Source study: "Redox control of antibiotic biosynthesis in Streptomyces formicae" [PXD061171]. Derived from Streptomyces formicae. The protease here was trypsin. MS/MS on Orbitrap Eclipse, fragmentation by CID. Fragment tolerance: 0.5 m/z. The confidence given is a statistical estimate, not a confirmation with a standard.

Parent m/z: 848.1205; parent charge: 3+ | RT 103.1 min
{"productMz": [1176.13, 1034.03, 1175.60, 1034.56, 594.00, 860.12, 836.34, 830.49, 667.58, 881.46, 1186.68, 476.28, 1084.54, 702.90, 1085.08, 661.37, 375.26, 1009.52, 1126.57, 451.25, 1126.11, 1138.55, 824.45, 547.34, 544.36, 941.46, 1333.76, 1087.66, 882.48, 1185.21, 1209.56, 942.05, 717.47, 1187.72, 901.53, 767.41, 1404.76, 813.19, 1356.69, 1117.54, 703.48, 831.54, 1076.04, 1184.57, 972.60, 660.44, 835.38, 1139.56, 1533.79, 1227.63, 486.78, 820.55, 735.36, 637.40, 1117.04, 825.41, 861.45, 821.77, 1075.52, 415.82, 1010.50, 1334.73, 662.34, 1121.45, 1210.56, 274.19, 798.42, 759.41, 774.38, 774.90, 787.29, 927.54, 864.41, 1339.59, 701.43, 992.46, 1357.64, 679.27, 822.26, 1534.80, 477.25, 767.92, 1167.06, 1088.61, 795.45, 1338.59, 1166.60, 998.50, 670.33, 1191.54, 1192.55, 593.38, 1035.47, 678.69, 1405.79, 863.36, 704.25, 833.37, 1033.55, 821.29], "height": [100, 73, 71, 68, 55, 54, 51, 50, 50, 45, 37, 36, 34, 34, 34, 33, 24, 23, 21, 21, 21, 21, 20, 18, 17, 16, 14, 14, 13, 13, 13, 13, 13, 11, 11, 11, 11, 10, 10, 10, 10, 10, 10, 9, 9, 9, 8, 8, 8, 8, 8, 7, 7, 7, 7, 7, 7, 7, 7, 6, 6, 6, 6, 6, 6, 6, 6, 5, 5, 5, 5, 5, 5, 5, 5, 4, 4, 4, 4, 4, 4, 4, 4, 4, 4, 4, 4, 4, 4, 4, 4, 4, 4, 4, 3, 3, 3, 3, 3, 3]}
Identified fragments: 375.26 (y3 +TVR), 476.28 (y4 +T), 661.37 (y6 +NA), 824.45 (y7 +Y), 881.46 (y8 +G), 1009.52 (y9 +Q), 1138.55 (y10 +E), 1209.56 (y11 +A), 1356.69 (y12 +F), 660.44 (b3 +(+304.21)-ELL), 717.47 (b4 +G), 830.49 (b5 +I), 901.53 (b6 +A), 451.25 (b6^2+), 972.60 (b7 +A), 1087.66 (b8 +D), 544.36 (b8^2+), 1186.68 (b9 +V), 594.00 (b9^2+), 1333.76 (b10 +F), 667.58 (b10^2+), 1404.76 (b11 +A), 702.90 (b11^2+), 1533.79 (b12 +E), 767.41 (b12^2+), 860.12 (b14^2+ +QG), 941.46 (b15^2+ +Y), 1034.03 (b17^2+ +NA), 1084.54 (b18^2+ +T), 1184.57 (b20^2+ +TV), 863.36 (y8-H2O), 864.41 (y8-NH3), 992.46 (y9-NH3), 1191.54 (y11-H2O), 1339.59 (y12-NH3), 1075.52 (b18-H2O^2+), 1126.11 (b19-H2O^2+), 1175.60 (b20-H2O^2+), 547.34 (y5 or b2), 477.25 (y4 M+1), 662.34 (y6 M+1), 825.41 (y7 M+1), 882.48 (y8 M+1), 1010.50 (y9 M+1), 1088.61 (b8 M+1), 1139.56 (y10 M+1), 1187.72 (b9 M+1), 1210.56 (y11 M+1), 1334.73 (b10 M+1), 1357.64 (y12 M+1), 1405.79 (b11 M+1), 1534.80 (b12 M+1)
Best match: (+304.21)-ELLGIAADVFAEQGYNATTVR (prob. 99%)
Modifications: a TMTpro tag on the N-terminus; Calculated mass: 2541.3400 Da; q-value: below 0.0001; Source protein: Transcriptional factor in putative operon for degradation of branched-chain alkanes, nitroalkanes and may be also cyclic ketones, alkenoic acids (KY5_7028, A0A291QKL0); Species: Streptomyces formicae